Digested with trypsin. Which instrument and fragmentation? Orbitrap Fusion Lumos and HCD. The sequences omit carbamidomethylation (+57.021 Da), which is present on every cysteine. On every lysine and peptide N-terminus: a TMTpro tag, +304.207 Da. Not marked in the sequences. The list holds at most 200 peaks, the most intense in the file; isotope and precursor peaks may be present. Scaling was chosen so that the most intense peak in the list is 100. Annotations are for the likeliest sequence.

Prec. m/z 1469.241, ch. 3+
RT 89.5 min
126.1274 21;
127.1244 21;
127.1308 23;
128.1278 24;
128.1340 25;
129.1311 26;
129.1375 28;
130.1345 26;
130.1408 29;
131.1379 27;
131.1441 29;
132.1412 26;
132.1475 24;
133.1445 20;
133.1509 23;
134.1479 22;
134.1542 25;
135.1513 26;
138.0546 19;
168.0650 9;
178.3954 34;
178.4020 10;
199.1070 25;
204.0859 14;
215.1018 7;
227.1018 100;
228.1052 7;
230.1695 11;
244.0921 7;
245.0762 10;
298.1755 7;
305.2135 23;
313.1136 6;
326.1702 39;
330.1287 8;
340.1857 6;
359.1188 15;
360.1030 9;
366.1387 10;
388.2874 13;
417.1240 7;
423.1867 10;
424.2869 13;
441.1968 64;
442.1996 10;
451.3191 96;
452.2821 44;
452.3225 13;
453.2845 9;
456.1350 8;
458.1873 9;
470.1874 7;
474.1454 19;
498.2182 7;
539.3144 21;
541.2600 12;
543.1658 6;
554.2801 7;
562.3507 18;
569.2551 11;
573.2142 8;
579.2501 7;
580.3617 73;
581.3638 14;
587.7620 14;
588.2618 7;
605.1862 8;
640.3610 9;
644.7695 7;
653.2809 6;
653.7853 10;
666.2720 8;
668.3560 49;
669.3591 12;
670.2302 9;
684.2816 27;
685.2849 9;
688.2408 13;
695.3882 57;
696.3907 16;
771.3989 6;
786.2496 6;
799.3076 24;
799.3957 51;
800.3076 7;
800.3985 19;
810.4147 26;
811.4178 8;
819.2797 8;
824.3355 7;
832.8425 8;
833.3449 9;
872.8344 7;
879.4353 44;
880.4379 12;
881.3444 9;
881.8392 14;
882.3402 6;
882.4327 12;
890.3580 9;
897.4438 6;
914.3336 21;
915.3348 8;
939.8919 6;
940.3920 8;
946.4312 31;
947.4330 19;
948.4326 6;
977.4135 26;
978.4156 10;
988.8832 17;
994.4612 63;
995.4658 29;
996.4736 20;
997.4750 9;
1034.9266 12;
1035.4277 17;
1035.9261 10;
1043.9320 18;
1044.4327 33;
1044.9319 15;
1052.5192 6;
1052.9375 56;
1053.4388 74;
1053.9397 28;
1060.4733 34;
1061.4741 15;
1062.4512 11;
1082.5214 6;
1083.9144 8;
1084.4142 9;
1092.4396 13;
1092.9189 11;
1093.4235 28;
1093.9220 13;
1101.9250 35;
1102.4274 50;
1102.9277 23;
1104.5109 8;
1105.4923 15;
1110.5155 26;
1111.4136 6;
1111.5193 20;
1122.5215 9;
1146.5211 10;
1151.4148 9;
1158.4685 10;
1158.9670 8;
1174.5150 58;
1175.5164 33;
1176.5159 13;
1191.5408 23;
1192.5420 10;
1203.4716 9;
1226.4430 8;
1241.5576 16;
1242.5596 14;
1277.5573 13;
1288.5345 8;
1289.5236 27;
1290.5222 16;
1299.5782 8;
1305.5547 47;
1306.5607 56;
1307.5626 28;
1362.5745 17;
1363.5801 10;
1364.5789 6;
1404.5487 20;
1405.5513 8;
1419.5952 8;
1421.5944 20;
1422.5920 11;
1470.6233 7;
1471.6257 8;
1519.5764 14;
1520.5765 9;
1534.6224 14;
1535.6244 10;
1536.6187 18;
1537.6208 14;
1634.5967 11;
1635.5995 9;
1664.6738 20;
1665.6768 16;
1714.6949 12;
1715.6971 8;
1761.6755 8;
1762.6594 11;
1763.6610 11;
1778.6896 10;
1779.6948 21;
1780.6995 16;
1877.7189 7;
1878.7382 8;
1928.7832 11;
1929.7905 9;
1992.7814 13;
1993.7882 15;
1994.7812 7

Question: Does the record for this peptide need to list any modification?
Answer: Yes. Modification list: oxidation on M5, phosphorylation on S26 and phosphorylation on S29.

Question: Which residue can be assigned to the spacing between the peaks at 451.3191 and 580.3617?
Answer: The gap is 129.0426, which matches glutamate (E), residue mass 129.0426.

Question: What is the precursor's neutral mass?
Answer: 4404.701 Da, i.e. (m/z − 1.00728) × 3.

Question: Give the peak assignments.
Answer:
126.1274: reporter
127.1244: reporter
127.1308: reporter
128.1278: reporter
128.1340: reporter
129.1311: reporter
129.1375: reporter
130.1345: reporter
130.1408: reporter
131.1379: reporter
131.1441: reporter
132.1412: reporter
132.1475: reporter
133.1445: reporter
133.1509: reporter
134.1479: reporter
134.1542: reporter
135.1513: reporter
199.1070: PE-CO internal
215.1018: DV internal
227.1018: PE internal
228.1052: PE internal isotope
244.0921: QD internal
245.0762: DE internal
305.2135: tag ion
326.1702: DLP internal
330.1287: DVD internal
340.1857: LPE internal
359.1188: GGDE internal
360.1030: DED internal
417.1240: GDED internal
424.2869: a1
441.1968: PEVD internal
442.1996: PEVD internal isotope
451.3191: y1
452.2821: b1
452.3225: y1 isotope
453.2845: b1 isotope
498.2182: PEVDG internal
539.3144: b2
562.3507: y2-H2O
569.2551: PEVDGA internal
580.3617: y2
581.3638: y2 isotope
640.3610: a3
668.3560: b3
669.3591: b3 isotope
695.3882: y3
696.3907: y3 isotope
771.3989: a4
799.3957: b4
800.3985: b4 isotope
810.4147: y4
811.4178: y4 isotope
879.4353: y5-H3PO4
880.4379: y5-H3PO4 isotope
881.8392: y13-H3PO4^2+
882.3402: y13-H3PO4^2+ isotope
882.4327: b5-CH4SO
946.4312: b5
947.4330: b5 isotope
948.4326: b5 2nd isotope
977.4135: y5
978.4156: y5 isotope
988.8832: y15-H3PO4^2+
994.4612: y6-H3PO4
995.4658: y6-H3PO4 isotope
996.4736: b6-CH4SO
997.4750: b6-CH4SO isotope
1060.4733: b6
1061.4741: b6 isotope
1092.4396: y6
1101.9250: y17-H3PO4^2+
1102.4274: y17-H3PO4^2+ isotope
1102.9277: y17-H3PO4^2+ 2nd isotope
1110.5155: b7-CH4SO
1111.5193: b7-CH4SO isotope
1122.5215: y7-H3PO4
1146.5211: a7
1158.4685: y18-H3PO4^2+
1158.9670: y18-H3PO4^2+ isotope
1174.5150: b7
1175.5164: b7 isotope
1176.5159: b7 2nd isotope
1203.4716: y7-NH3
1241.5576: b8-CH4SO
1242.5596: b8-CH4SO isotope
1277.5573: a8
1288.5345: b8-NH3
1289.5236: y8-H3PO4
1290.5222: y8-H3PO4 isotope
1305.5547: b8
1306.5607: b8 isotope
1307.5626: b8 2nd isotope
1362.5745: b9
1363.5801: b9 isotope
1364.5789: b9 2nd isotope
1404.5487: y9-H3PO4
1405.5513: y9-H3PO4 isotope
1419.5952: b10
1470.6233: b11-CH4SO
1471.6257: b11-CH4SO isotope
1519.5764: y10-H3PO4
1520.5765: y10-H3PO4 isotope
1534.6224: b11
1535.6244: b11 isotope
1634.5967: y11-H3PO4
1635.5995: y11-H3PO4 isotope
1714.6949: b13-CH4SO
1715.6971: b13-CH4SO isotope
1761.6755: b13-NH3
1762.6594: y13-H3PO4
1763.6610: y13-H3PO4 isotope
1778.6896: b13
1779.6948: b13 isotope
1780.6995: b13 2nd isotope
1928.7832: b15-CH4SO
1929.7905: b15-CH4SO isotope
1992.7814: b15
1993.7882: b15 isotope
1994.7812: b15 2nd isotope

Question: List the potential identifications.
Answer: FSEMM(ox)NNMGGDEDVDLPEVDGADDDS(ph)QDS(ph)DDEK
Est. probability: 0.98
Alternative assignments: n/a

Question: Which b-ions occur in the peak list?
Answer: b1, b2, b3, b4, b5, b6, b7, b8, b9, b10, b11, b13 and b15.

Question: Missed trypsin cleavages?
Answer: No missed sites.

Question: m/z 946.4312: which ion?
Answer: m/z 946.4312 = b5; the first 5 residues (FSEMM), charge 1+.

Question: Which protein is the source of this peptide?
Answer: Prostaglandin E synthase 3 (PTGES3, Q15185), residues 123 to 155.